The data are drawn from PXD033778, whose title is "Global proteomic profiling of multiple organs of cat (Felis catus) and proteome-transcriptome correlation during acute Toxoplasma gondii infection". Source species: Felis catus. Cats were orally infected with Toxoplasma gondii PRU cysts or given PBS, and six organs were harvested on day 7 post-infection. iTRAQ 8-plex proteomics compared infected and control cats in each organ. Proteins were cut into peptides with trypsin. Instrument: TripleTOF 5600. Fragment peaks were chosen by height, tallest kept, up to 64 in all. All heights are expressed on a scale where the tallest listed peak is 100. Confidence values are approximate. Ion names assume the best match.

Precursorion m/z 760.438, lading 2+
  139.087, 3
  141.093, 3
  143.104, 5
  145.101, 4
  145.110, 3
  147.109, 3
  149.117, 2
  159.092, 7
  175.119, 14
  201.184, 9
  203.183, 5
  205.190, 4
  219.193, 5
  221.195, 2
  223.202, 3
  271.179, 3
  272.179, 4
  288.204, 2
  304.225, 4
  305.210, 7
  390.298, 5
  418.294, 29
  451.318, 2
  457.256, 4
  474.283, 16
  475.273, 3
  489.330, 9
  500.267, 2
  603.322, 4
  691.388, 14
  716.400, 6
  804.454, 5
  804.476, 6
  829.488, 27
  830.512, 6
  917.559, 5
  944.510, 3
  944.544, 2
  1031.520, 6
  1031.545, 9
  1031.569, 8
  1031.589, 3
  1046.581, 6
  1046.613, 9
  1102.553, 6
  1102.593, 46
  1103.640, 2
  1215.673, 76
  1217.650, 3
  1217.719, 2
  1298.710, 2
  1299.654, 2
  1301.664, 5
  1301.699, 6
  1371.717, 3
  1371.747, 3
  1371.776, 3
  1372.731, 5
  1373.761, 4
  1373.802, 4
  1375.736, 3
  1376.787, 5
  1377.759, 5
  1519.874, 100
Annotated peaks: 175.119 = y1, 288.204 = y2, 474.283 = y3, 603.322 = y4, 716.400 = y5, 829.488 = y6, 944.510 = y7, 1031.545 = y8, 1102.593 = y9, 418.294 = b1, 489.330 = b2, 691.388 = b4, 804.476 = b5, 917.559 = b6, 1046.613 = b7, 271.179 = y2-17, 457.256 = y3-17, 390.298 = a1, 1519.874 = parent, 159.092 = imm W, 305.210 = whole tag
Rank 1: [+304.2054]-LASDLLEWIR (99%)
Modifications: an iTRAQ 8-plex tag on the N-terminus
Explained intensity: 57%
Backbone bonds with an ion: 9 of 9
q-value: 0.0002